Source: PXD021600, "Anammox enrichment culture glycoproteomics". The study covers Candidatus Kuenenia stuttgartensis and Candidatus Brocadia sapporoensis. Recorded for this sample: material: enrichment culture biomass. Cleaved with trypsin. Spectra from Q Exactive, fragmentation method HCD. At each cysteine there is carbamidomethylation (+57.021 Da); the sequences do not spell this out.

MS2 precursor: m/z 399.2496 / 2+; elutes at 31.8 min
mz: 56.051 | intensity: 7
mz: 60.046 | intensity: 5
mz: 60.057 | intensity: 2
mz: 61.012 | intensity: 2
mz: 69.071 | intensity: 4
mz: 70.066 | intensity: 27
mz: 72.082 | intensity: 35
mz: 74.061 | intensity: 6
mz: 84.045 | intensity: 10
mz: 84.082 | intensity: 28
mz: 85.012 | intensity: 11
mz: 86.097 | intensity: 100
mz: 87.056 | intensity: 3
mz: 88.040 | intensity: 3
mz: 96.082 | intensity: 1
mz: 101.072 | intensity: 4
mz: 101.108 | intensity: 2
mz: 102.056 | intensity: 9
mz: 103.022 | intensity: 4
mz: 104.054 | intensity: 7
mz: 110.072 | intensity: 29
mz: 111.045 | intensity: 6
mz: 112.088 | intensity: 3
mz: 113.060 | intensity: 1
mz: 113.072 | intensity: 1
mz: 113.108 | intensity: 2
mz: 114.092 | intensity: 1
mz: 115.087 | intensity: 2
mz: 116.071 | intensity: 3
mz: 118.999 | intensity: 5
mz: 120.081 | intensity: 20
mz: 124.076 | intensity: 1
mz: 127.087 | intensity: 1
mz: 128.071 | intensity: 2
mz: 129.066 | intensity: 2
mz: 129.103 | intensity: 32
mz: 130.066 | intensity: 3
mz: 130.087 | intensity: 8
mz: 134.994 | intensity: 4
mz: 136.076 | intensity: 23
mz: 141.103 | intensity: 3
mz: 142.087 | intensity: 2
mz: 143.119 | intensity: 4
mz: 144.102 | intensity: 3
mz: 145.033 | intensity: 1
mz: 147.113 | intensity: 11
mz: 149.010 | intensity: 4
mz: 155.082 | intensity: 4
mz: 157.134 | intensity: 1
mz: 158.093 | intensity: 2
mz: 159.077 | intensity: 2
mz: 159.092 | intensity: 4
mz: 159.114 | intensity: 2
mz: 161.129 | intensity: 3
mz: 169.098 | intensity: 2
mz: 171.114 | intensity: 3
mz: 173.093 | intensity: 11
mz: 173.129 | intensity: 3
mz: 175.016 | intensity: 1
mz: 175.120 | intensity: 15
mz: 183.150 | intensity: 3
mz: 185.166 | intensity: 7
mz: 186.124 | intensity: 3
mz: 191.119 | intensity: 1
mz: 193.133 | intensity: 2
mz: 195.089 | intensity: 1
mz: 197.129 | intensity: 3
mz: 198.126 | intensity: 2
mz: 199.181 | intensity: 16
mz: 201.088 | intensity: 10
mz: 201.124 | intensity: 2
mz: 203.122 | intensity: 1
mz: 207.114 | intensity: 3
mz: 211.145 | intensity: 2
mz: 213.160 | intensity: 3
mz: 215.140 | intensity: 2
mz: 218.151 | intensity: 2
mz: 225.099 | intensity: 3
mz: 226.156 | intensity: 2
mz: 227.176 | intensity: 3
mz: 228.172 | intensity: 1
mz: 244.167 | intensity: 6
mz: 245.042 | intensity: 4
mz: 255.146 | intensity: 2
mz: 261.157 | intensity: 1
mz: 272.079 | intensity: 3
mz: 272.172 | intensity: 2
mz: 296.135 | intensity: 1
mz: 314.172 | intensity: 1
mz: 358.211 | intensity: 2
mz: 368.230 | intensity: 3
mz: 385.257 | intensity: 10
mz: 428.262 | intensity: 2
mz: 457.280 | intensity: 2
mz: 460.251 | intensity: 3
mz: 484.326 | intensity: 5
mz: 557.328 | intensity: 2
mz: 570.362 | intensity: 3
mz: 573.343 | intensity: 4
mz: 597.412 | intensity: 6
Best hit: AEIVPIR [0.65]; or anything else [0.35]
Precursor neutral mass: 796.485 Da
Assignments:
70.066 imm P
72.082 imm V
84.045 imm E-H2O
86.097 imm L/I
102.056 imm E
112.088 imm R-NH3
158.093 y1-NH3
173.093 a2
175.120 y1
201.088 b2
314.172 b3
368.230 y3-NH3
385.257 y3
484.326 y4
597.412 y5